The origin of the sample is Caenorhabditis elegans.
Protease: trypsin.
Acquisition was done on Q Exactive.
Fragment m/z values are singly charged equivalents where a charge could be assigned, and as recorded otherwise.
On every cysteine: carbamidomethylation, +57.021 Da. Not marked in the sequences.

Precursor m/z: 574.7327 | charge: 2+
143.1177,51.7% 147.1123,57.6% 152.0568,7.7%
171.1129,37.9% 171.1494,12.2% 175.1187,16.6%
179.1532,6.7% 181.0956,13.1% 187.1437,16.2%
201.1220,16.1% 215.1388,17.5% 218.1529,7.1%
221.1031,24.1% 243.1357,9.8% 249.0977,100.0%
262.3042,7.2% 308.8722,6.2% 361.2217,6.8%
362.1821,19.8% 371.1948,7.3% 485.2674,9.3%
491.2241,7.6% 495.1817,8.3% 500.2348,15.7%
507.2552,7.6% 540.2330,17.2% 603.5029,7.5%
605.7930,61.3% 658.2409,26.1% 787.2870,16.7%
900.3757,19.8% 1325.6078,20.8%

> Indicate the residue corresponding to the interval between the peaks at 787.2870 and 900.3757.
Observed 113.0887, residue mass 113.0841, matched to leucine or isoleucine (L/I).

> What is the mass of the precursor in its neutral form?
1147.451 Da, the result of (m/z minus 1.00728) times 2.

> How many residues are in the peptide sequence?
Peptide length = 8 residues.

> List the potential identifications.
(-17.03)-QHLEYCCR [99%]

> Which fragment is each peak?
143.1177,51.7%[?] 147.1123,57.6%[?] 152.0568,7.7%[?]
171.1129,37.9%[?] 171.1494,12.2%[?] 175.1187,16.6%[y1]
179.1532,6.7%[?] 181.0956,13.1%[?] 187.1437,16.2%[?]
201.1220,16.1%[?] 215.1388,17.5%[?] 218.1529,7.1%[?]
221.1031,24.1%[a2] 243.1357,9.8%[?] 249.0977,100.0%[b2]
262.3042,7.2%[?] 308.8722,6.2%[?] 361.2217,6.8%[?]
362.1821,19.8%[b3] 371.1948,7.3%[?] 485.2674,9.3%[?]
491.2241,7.6%[b4] 495.1817,8.3%[y3] 500.2348,15.7%[?]
507.2552,7.6%[?] 540.2330,17.2%[?] 603.5029,7.5%[?]
605.7930,61.3%[?] 658.2409,26.1%[y4] 787.2870,16.7%[y5]
900.3757,19.8%[y6] 1325.6078,20.8%[?]

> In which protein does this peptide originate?
N-terminal acetyltransferase B complex subunit NAA25 homolog (cra-1, Q21986), residues 714 to 721.

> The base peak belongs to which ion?
The ion at m/z 249.0977 is b2, corresponding to the first 2 residues (QH), charge 1+.